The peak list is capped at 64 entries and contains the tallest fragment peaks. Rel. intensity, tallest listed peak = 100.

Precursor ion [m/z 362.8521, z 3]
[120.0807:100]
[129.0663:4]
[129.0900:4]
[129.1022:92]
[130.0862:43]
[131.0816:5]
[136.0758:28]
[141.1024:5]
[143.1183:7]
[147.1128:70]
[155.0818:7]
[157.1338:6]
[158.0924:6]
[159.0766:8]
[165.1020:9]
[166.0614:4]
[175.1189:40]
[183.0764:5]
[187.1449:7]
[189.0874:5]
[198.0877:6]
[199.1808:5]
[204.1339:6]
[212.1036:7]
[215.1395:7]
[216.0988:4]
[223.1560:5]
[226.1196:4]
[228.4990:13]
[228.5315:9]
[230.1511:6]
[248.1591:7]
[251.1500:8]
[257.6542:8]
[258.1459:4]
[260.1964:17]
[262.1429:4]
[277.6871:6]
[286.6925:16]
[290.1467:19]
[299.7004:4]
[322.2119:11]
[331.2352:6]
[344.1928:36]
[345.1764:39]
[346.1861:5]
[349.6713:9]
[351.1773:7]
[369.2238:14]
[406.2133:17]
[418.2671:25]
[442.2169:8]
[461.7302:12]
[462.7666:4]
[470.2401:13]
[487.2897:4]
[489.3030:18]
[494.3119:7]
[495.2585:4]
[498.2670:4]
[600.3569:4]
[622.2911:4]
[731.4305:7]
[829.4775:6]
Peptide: FQIHRDDR
Confidence: confident
Mods: none
Formula: C46H71N17O14
Theoretical neutral mass: 1085.5366 Da
Explained intensity: 24%
Protein: E3 ubiquitin-protein ligase HUWE1 (HUWE1, Q7Z6Z7)
Residues: 4323-4330
Species: Homo sapiens
Neutral mass: 1085.534 Da
Peak identities: 175.1189 is y1+, 290.1467 is y2+, 349.6713 is y5++, 406.2133 is y6++, 470.2401 is y7++, 158.0924 is y1-NH3+, 461.7302 is y7-NH3++, 120.0807 is imm(F)
Apparently also in the isolation window: TKKELASALK (3+, m/z 363.56): 147.1128 is y1+, 230.1511 is b2+, 260.1964 is y2+, 331.2352 is y3+, 418.2671 is y4+, 487.2897 is b4+, 489.3030 is y5+, 731.4305 is y7+, 829.4775 is b8+

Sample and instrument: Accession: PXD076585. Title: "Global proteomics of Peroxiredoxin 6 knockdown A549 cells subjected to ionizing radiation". The sample under study is from Homo sapiens. Cells lysed in TEAB/SDC, reduced with TCEP, alkylated with iodoacetamide, trypsin-digested, SDC removed with TFA, desalted; 500 ng on a PepMap C18 nanoLC, 100 min gradient, Orbitrap Exploris 480, DDA Top40 with HCD. The sample: strain: A549; material: cells. Digestion protease: trypsin. Precursors were fragmented using HCD; instrument: Orbitrap Exploris 480.